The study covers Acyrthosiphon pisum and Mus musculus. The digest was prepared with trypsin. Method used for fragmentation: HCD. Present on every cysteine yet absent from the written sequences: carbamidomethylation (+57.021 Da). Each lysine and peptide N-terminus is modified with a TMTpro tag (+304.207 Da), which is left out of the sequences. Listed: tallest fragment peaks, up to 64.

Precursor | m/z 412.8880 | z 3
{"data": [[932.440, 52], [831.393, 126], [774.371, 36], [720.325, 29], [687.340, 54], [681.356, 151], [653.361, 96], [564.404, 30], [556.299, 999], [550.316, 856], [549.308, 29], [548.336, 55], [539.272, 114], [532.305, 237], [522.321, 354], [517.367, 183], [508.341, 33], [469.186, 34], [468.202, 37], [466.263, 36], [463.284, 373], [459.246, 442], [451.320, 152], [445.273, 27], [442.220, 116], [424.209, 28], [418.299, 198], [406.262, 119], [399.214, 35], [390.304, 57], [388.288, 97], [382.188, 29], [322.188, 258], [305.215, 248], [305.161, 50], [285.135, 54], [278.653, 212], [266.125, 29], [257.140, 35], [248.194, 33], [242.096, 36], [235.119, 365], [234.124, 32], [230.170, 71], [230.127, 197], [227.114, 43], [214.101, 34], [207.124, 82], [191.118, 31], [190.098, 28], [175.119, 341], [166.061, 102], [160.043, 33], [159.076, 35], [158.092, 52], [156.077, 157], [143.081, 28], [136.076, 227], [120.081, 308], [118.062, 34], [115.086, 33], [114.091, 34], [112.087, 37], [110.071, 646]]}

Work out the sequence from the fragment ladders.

Since the precursor at m/z 412.8880 has charge 3+, its neutral mass is 1235.642 Da.

y series, reading in from the C-terminus, initial value water plus a proton (19.018):
y1 175.119: +156.101 = R
y2 322.188: +147.069 = F
y3 459.246: +137.058 = H
y4 556.299: +97.053 = P
y5 687.340: +131.041 = M
y6 774.371: +87.031 = S
y7 831.393: +57.022 = G
From the last y ion to the intact peptide (MH+): 405.26 = T with the terminal +304.21

The b-ion series, read from the N-terminus, with a start of 1.007 (one proton):
b1 406.262: +405.255 = T with the terminal +304.21
b2 463.284: +57.022 = G
b3 550.316: +87.032 = S
b4 681.356: +131.040 = M

The peptide in the match is TGSMPHFR, at 1235.641 Da by calculation.

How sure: 0.99
Interpreted peaks:
m/z 110.07: imm. H
m/z 112.09: imm. R-NH3
m/z 120.08: imm. F
m/z 158.09: y1-NH3
m/z 175.12: y1
m/z 207.12: PH-CO internal
m/z 230.13: y3^2
m/z 235.12: PH internal
m/z 257.14: HF-CO internal
m/z 278.65: y4^2
m/z 285.14: HF internal
m/z 305.16: y2-NH3
m/z 305.22: cleaved tag
m/z 322.19: y2
m/z 382.19: PHF internal
m/z 406.26: b1
m/z 442.22: y3-NH3
m/z 445.27: b2-H2O
m/z 459.25: y3
m/z 463.28: b2
m/z 522.32: a3
m/z 532.31: b3-H2O
m/z 539.27: y4-NH3
m/z 550.32: b3
m/z 556.30: y4
m/z 653.36: a4
m/z 681.36: b4
m/z 687.34: y5
m/z 774.37: y6
m/z 831.39: y7